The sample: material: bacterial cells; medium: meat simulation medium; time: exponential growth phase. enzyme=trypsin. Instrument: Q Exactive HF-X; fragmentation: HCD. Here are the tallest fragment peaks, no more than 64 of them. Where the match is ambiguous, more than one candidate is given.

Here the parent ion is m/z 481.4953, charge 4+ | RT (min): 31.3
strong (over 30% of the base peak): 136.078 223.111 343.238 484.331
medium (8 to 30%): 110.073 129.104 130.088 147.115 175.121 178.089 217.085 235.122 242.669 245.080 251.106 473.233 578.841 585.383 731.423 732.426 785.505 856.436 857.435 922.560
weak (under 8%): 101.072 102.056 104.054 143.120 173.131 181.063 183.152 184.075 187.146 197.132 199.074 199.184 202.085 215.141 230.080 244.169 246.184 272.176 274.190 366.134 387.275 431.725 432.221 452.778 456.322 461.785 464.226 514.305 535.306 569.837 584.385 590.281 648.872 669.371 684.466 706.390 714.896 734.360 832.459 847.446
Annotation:
175.121 → y1
274.190 → y2
387.275 → y3
484.331 → y4
242.669 → y4(2+)
585.383 → y5
785.505 → y7
922.560 → y8
461.785 → y8(2+)
578.841 → y10(2+)
714.896 → y13(2+)
251.106 → b2
366.134 → b3
452.778 → y8-H2O(2+)
569.837 → y10-H2O(2+)
648.872 → y12-H2O(2+)
706.390 → y13-NH3(2+)
223.111 → a2
217.085 → int DE-CO
235.122 → int PH
245.080 → int DE
473.233 → int TPHH
102.056 → Imm-E
110.073 → Imm-H
136.078 → Imm-Y
Putative peptide: SYDENGTPHHTVTPIVR
Match confidence: high, 99%
Modifications: none
Calculated monoisotopic mass: 1921.9282 Da
Share of listed intensity explained: 57%
Residues the ladder does not order: S1-Y2, N5-T7, P8-H9, T11-V12